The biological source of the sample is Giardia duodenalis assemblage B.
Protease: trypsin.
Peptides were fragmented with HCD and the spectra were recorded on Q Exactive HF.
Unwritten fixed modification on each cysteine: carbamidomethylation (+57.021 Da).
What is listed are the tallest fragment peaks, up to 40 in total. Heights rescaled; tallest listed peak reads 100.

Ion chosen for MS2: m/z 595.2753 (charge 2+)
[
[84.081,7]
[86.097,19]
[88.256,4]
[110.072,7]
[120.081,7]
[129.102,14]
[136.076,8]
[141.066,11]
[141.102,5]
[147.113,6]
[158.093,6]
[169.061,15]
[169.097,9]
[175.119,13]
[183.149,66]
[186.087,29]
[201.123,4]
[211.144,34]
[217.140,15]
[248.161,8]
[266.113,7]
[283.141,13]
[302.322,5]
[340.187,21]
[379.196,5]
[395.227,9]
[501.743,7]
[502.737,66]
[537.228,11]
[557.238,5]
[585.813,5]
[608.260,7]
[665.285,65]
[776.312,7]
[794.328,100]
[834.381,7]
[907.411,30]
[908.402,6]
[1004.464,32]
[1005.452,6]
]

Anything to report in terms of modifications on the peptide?
Modifications to report: none.

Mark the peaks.
175.119,y1
537.228,y4
608.260,y5
665.285,y6
794.328,y7
907.411,y8
1004.464,y9
502.737,y9 2+
186.087,b2
283.141,b3
776.312,y7-H2O
169.061,b2-NH3
266.113,b3-NH3
379.196,b4-NH3
158.093,a2
183.149,internal PL-CO
211.144,internal PL
340.187,internal PLE
86.097,L/I immonium

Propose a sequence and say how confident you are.
ANPLEGACMAR, probability 0.99